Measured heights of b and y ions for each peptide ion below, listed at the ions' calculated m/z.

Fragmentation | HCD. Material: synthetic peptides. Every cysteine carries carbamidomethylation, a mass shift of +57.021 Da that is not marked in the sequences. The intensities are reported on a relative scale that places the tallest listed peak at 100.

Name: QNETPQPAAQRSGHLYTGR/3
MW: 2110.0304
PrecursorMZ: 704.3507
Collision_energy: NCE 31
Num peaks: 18
175.119 2 y1
243.109 5 b2
372.151 4 b3
473.199 3 b4
496.251 2 y4
523.778 1 y9++
587.807 2 y10++
609.336 1 y5
623.326 3 y11++
658.845 2 y12++
707.371 61 y13++
771.400 6 y14++
803.416 2 y7
819.927 100 y15++
870.450 19 y16++
890.448 1 y8
934.972 15 y17++
991.993 5 y18++

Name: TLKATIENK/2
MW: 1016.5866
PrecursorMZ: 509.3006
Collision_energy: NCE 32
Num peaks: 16
147.113 24 y1
215.139 30 b2
261.156 53 y2
343.234 5 b3
390.198 15 y3
402.235 99 y7++
414.271 25 b4
458.777 18 y8++
503.282 12 y4
515.319 9 b5
604.330 36 y5
628.403 5 b6
675.367 100 y6
757.445 7 b7
803.462 91 y7
916.546 2 y8

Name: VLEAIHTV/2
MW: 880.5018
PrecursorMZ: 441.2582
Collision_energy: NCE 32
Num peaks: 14
110.071 71 imm(H)
118.086 11 y1
213.160 53 b2
219.134 15 y2
342.202 6 b3
356.193 100 y3
391.724 2 y7++
413.239 4 b4
469.277 13 y4
540.314 30 y5
663.382 2 b6
669.357 74 y6
764.430 18 b7
782.441 30 y7

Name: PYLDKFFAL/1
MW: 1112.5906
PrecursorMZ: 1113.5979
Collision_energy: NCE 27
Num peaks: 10
261.123 30 b2
374.207 24 b3
489.234 48 b4
617.329 66 b5
625.371 22 y5
740.398 14 y6
764.398 85 b6
853.482 12 y7
911.466 79 b7
982.503 100 b8

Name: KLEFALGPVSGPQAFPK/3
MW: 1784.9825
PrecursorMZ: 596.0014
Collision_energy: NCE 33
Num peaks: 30
147.113 5 y1
242.186 2 b2
244.166 35 y2
295.171 2 b5++
344.195 21 y6++
351.713 3 b6++
371.229 4 b3
372.706 5 y7++
380.224 6 b7++
391.234 16 y3
416.222 7 y8++
428.750 2 b8++
462.271 10 y4
514.282 7 y10++
518.297 4 b4
521.800 2 b10++
589.334 27 b5
590.330 15 y5
687.382 27 y6
702.419 15 b6
744.404 27 y7
759.440 100 b7
831.436 74 y8
856.493 1 b8
930.504 13 y9
955.561 7 b9
1027.557 4 y10
1042.593 2 b10
1084.579 3 y11
1099.615 2 b11

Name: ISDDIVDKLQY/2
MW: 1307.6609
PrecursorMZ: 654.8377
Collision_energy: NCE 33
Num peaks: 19
182.081 26 y1
201.123 60 b2
310.140 15 y2
316.150 15 b3
423.224 7 y3
431.177 100 b4
544.261 14 b5
551.319 20 y4
643.330 6 b6
666.346 36 y5
758.357 5 b7
765.414 45 y6
878.498 9 y7
886.452 23 b8
993.525 6 y8
999.536 13 b9
1108.552 11 y9
1127.594 3 b10
1195.584 17 y10

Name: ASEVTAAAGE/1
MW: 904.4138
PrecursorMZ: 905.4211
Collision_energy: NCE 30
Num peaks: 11
159.076 14 b2
205.082 26 y2
276.119 33 y3
288.119 73 b3
387.187 51 b4
488.235 46 b5
519.241 27 y6
559.272 84 b6
630.309 100 b7
701.346 50 b8
758.368 19 b9

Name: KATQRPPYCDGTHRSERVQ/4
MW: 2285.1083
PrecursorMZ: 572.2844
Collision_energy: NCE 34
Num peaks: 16
147.076 3 y1
200.139 2 b2
535.279 24 y9++
567.930 4 y14+++
592.792 2 y10++
609.290 2 b10++
618.321 2 y5
619.964 3 y15+++
662.650 7 y16+++
672.807 4 y11++
696.333 56 y17+++
714.020 10 b18+++
720.012 100 y18+++
754.339 1 y12++
802.865 2 y13++
851.392 8 y14++

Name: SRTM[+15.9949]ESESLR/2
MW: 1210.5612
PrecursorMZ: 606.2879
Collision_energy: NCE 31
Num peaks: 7
175.119 100 y1
375.235 67 y3
591.310 67 y5
621.266 33 b5
837.341 67 b7
968.435 33 y8
1037.457 33 b9

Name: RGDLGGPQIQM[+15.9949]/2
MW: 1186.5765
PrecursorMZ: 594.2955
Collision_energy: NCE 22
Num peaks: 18
166.053 43 y1
294.112 57 y2
329.157 2 b3
391.201 11 b8++
407.196 17 y3
442.241 8 b4
447.743 19 b9++
499.262 8 b5
511.773 12 b10++
556.284 14 b6
632.307 9 y5
653.337 2 b7
689.329 5 y6
746.350 5 y7
781.395 49 b8
859.434 1 y8
894.479 100 b9
1022.538 58 b10

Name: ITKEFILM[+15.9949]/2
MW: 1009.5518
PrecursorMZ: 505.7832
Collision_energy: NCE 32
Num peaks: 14
166.053 100 y1
215.139 22 b2
279.137 36 y2
343.234 3 b3
366.718 1 b6++
392.221 3 y3
472.277 6 b4
539.290 3 y4
619.345 18 b5
668.332 1 y5
732.429 24 b6
796.427 13 y6
845.513 3 b7
897.475 19 y7

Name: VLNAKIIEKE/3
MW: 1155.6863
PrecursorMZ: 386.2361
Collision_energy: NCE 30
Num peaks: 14
148.060 86 y1
213.160 37 b2
276.155 100 y2
376.755 9 b7++
380.234 21 y6++
405.198 44 y3
415.753 34 y7++
472.774 93 y8++
518.282 51 y4
529.316 90 y9++
631.366 59 y5
759.461 38 y6
830.498 50 y7
944.541 14 y8

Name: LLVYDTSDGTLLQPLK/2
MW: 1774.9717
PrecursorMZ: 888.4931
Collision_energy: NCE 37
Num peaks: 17
147.113 15 y1
227.175 100 b2
260.197 10 y2
326.244 10 b3
357.250 54 y3
485.308 6 y4
598.392 9 y5
705.382 1 b6
711.476 5 y6
812.524 2 y7
869.545 9 y8
984.572 6 y9
1071.604 6 y10
1172.652 7 y11
1287.679 7 y12
1450.742 6 y13
1549.811 2 y14